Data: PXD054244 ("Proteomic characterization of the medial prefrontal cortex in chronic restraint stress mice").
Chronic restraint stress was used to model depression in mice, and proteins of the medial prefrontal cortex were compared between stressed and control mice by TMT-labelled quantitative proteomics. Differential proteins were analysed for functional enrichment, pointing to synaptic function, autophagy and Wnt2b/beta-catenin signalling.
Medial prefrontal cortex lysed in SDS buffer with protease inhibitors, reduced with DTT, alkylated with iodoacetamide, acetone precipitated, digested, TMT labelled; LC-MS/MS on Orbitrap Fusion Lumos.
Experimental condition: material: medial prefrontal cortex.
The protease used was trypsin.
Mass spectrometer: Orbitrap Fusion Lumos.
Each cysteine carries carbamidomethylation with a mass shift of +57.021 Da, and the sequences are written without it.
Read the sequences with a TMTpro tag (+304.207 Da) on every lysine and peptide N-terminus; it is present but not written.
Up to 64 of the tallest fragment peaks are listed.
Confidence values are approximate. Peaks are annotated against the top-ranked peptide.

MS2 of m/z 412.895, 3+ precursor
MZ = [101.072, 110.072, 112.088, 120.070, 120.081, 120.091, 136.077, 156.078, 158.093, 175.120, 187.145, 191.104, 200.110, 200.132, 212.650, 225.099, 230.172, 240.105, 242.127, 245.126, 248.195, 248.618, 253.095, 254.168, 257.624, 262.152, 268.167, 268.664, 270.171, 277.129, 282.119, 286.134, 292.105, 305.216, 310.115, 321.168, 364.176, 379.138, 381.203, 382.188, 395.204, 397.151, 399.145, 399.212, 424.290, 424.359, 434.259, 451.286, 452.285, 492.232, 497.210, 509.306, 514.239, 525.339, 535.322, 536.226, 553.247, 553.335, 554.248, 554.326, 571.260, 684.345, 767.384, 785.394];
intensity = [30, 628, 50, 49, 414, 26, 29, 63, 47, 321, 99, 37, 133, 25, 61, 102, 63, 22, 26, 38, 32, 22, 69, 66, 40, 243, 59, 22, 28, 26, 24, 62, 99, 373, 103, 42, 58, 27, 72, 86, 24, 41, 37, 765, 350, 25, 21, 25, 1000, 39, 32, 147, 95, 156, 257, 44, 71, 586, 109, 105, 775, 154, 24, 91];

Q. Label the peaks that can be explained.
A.
y1 +R 175.120
y2 +S 262.152
y3 +H 399.212
y3(2+) 200.110
y4 +D 514.239
y4(2+) 257.624
y5 +G 571.260
y5(2+) 286.134
y6 +I 684.345
y7 +T 785.394
b1 +F 452.285
b2 +T 553.335
y1-NH3 158.093
y2-NH3 245.126
y3-H2O 381.203
y3-NH3 382.188
y3-H2O(2+) 191.104
y4-NH3 497.210
y4-H2O(2+) 248.618
y5-H2O 553.247
y5-H2O(2+) 277.129
y7-H2O 767.384
b2-H2O 535.322
a1 424.290
a2 525.339
int HS 225.099
int DH 253.095
int GDH 310.115
int GDHS 397.151
imm(H) 110.072
imm(R-NH3) 112.088
imm(F) 120.081
cleaved tag 305.216

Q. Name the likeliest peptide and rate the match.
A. FTIGDHSR
Confidence in the match: 99%
Also possible: nothing close

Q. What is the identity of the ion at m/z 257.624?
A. You are looking at y4(2+) at m/z 257.624, which corresponds to the last 4 residues (DHSR), charge 2+.

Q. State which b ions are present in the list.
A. b1 and b2.

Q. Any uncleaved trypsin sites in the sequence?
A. None present.